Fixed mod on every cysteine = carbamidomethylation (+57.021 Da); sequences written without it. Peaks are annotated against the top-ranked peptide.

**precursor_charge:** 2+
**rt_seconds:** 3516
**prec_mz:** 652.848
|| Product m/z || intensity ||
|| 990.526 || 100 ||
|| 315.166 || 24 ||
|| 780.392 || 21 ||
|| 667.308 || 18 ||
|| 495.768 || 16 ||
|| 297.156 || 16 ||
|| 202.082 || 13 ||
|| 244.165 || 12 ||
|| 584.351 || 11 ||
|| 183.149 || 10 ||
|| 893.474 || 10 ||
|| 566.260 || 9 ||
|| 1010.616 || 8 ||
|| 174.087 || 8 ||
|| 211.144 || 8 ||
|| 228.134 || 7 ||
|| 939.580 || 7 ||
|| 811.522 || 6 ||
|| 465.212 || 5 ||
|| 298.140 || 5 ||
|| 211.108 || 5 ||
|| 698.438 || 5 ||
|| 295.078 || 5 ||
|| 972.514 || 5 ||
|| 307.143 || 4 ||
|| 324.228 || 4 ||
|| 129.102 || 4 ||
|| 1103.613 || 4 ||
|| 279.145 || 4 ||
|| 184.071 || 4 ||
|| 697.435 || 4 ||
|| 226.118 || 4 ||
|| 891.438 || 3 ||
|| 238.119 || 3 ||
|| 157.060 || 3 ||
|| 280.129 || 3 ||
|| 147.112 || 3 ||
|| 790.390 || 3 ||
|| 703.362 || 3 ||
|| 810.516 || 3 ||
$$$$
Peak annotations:
- y1-H2O, 129.102
- y1, 147.112
- a2, 174.087
- LP-CO internal, 183.149
- b2-H2O, 184.071
- b2, 202.082
- LP internal, 211.144
- b3-H2O, 297.156
- b3-NH3, 298.140
- y2, 307.143
- b3, 315.166
- LPL internal, 324.228
- y4, 465.212
- y9 2+, 495.768
- y5, 566.260
- y6, 667.308
- y7, 780.392
- y8, 893.474
- y9-H2O, 972.514
- y9, 990.526
- y10, 1103.613
Putative IDs: {"NSLPLLTTSACK": "near certain"}
Calculated mass: 1303.6806 Da; Cleavages seen: 9 of 11; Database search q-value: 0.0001; Organism: Pisum sativum; Order not fixed by the main ion series: N1-S2, S9-A10

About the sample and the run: organism=Lathyrus oleraceus. Sample details: material: chloroplast membrane fraction; extract: sucrose gradient membrane fraction, in-gel tryptic digest. Peptides were produced with trypsin as the protease. Spectra from Orbitrap Eclipse.